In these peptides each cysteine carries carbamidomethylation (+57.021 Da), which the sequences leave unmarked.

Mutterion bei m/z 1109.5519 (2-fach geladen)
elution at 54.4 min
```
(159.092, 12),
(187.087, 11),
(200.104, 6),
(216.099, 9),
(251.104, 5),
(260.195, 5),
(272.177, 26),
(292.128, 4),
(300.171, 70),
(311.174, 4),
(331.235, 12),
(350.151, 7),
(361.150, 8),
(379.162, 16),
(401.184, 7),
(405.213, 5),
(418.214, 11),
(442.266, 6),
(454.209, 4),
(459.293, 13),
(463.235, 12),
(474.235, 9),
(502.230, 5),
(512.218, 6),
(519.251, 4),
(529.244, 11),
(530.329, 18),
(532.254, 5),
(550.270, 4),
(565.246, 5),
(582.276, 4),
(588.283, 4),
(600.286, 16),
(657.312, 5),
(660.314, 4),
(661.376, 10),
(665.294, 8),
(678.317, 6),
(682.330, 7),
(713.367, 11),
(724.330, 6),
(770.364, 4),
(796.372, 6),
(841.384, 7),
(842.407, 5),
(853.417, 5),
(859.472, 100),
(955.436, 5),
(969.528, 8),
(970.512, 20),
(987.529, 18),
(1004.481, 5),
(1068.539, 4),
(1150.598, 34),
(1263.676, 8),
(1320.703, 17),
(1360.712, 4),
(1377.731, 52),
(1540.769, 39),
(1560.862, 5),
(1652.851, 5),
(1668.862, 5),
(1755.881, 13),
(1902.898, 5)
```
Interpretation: LWYSQYGGLYQPTMAQAIK - 99%
Calculated mass: 2217.0929 Da
Error: -1.6 ppm
Matched intensity: 82%
Bond coverage: 15 of 18
Protein match: Tafazzin family protein (FUG_LOCUS541843, A0A2H3HE20)
Location: 125-143
Measured neutral mass: 2217.089 Da
Ions assigned: 159.09 is imm. W, 200.10 is int AQ, 216.10 is int SQ, 251.10 is int YS, 260.20 is y2, 272.18 is a2, 292.13 is int QY, 300.17 is b2, 331.24 is y3, 350.15 is int WY, 361.15 is int YSQ-H2O, 379.16 is int YSQ, 401.18 is int PTMA, 405.21 is int LYQ, 442.27 is y4-NH3, 459.29 is y4, 463.24 is b3, 529.24 is int PTMAQ, 530.33 is y5, 532.25 is b4-H2O, 550.27 is b4, 565.25 is int WYSQ, 600.29 is int PTMAQA, 660.31 is b5-H2O, 661.38 is y6, 678.32 is b5, 841.38 is b6, 859.47 is y8, 955.44 is b8, 969.53 is y9-H2O, 970.51 is y9-NH3, 987.53 is y9, 1150.60 is y10, 1263.68 is y11, 1320.70 is y12, 1360.71 is y13-NH3, 1377.73 is y13, 1540.77 is y14, 1668.86 is y15, 1755.88 is y16

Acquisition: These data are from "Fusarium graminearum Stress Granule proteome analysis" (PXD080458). The sample was obtained from Fusarium graminearum. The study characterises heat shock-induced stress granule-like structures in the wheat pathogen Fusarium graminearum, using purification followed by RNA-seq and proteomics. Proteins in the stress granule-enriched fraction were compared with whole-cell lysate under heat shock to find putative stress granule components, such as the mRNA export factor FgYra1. The sample: extract: stress granule-enriched fraction. The digest was prepared with trypsin. Analysis was carried out on Q Exactive.